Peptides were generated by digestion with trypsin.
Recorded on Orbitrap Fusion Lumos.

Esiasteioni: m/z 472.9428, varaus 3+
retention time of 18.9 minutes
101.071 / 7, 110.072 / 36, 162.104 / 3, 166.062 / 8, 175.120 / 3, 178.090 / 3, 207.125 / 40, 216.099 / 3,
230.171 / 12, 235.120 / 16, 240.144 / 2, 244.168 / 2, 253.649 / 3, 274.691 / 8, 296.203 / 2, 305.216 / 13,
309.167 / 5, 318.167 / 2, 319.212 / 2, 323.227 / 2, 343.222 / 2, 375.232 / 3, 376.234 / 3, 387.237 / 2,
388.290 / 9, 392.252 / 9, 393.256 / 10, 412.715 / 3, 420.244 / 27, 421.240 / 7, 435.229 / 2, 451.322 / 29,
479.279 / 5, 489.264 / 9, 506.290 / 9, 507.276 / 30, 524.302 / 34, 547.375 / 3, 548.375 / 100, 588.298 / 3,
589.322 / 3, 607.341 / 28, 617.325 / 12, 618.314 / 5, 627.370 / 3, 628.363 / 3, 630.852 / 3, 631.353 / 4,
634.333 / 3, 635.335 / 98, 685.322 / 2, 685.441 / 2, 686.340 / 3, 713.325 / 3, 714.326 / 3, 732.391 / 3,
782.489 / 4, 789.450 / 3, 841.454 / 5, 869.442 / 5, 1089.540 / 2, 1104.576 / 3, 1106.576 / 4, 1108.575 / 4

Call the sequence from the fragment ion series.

Neutral precursor mass: 1415.807 Da, from m/z 472.9428 at charge 3+.

With water plus a proton (19.018) as the starting point, the y ladder from the C-terminus reads:
y1 451.322: +432.304 = K(+304.21)
y2 548.375: +97.053 = P
y3 685.441: +137.066 = H
y4 782.489: +97.048 = P
Delta mass, final y ion to intact peptide (MH+): 634.32 = a stretch that the mass alone does not identify

b ions read from the N-terminal end; the starting point is a proton (1.007):
b1 420.244: +419.237 = D with the terminal +304.21
b2 507.276: +87.032 = S
b3 635.335: +128.059 = Q
b4 732.391: +97.056 = P
b5 869.442: +137.051 = H
Last b -> MH+ - H2O (whole peptide): 529.36 = maybe K(+304.21) + P; order not shown

(tmtpro)-DSQPHPK(tmtpro) matches; calculated mass 1415.802 Da.

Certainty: 99%
Peaks accounted for:
451.322 → y(1)
548.375 → y(2)
274.691 → y(2) 2+
685.441 → y(3)
343.222 → y(3) 2+
782.489 → y(4)
420.244 → b(1)
507.276 → b(2)
635.335 → b(3)
732.391 → b(4)
869.442 → b(5)
435.229 → b(5) 2+
489.264 → b(2)-H2O
617.325 → b(3)-H2O
618.314 → b(3)-NH3
392.252 → a(1)
479.279 → a(2)
607.341 → a(3)
841.454 → a(5)
207.125 → PH-CO internal
216.099 → SQ internal
235.120 → PH internal
101.071 → immonium Q
110.072 → immonium H
305.216 → cleaved tag